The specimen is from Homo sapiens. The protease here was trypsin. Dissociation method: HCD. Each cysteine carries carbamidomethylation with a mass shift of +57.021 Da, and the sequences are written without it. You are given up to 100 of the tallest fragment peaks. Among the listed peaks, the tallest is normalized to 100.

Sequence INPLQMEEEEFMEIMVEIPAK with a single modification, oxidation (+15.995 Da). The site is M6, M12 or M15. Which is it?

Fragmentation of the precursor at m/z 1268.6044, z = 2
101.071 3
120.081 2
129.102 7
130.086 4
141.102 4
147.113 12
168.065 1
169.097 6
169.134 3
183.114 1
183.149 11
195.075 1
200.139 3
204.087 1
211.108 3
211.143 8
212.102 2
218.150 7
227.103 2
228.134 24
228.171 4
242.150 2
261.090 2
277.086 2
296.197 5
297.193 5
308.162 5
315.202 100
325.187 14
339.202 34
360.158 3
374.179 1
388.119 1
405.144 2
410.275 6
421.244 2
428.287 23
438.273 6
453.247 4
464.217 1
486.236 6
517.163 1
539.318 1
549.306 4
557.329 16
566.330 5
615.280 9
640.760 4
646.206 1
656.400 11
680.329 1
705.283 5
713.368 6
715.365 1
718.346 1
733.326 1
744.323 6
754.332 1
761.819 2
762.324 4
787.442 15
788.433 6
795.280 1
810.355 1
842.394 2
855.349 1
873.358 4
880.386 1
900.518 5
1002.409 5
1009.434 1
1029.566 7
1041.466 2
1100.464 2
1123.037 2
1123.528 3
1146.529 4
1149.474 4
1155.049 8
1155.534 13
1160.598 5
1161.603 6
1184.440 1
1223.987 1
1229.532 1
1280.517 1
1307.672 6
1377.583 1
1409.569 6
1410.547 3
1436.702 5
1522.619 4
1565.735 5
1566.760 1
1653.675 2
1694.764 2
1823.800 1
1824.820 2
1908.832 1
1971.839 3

What is seen for b_6 at 713.368, y_11 at 1307.672 and y_12 at 1436.702 fits M6 and does not fit M12. What is seen for b_6 at 713.368, y_7 at 787.442 and y_9 at 1029.566 fits M6 and does not fit M15. Site: M6. Peptide: INPLQM(+15.99)EEEEFMEIMVEIPAK.

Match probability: 0.99
Annotated peaks: 101.07 immonium Q, 120.08 immonium F, 129.10 y_1-H2O, 130.09 y_1-NH3, 141.10 PA-CO internal, 147.11 y_1, 169.10 PA internal, 183.15 PL-CO internal, 200.14 a_2, 211.11 b_2-NH3, 211.14 PL internal, 212.10 NP internal, 218.15 y_2, 228.13 b_2, 242.15 LQ internal, 261.09 ME internal, 277.09 M(+15.99)E internal, 297.19 a_3, 308.16 b_3-NH3, 315.20 y_3, 325.19 b_3, 339.20 PLQ internal, 360.16 MVE internal, 405.14 QM(+15.99)E internal, 410.28 y_4-H2O, 421.24 b_4-NH3, 428.29 y_4, 438.27 b_4, 453.25 NPLQ internal, 486.24 PLQM(+15.99) internal, 539.32 y_5-H2O, 549.31 b_5-NH3, 557.33 y_5, 566.33 b_5, 615.28 PLQM(+15.99)E internal, 656.40 y_6, 713.37 b_6, 744.32 PLQM(+15.99)EE internal, 787.44 y_7, 842.39 b_7, 900.52 y_8, 1029.57 y_9, 1041.47 y_17-NH3++, 1123.04 y_19-CH4SO++, 1146.53 y_19-NH3++, 1155.05 y_19++, 1160.60 y_10, 1161.60 y_10 iso1, 1229.53 b_10, 1307.67 y_11, 1436.70 y_12, 1565.74 y_13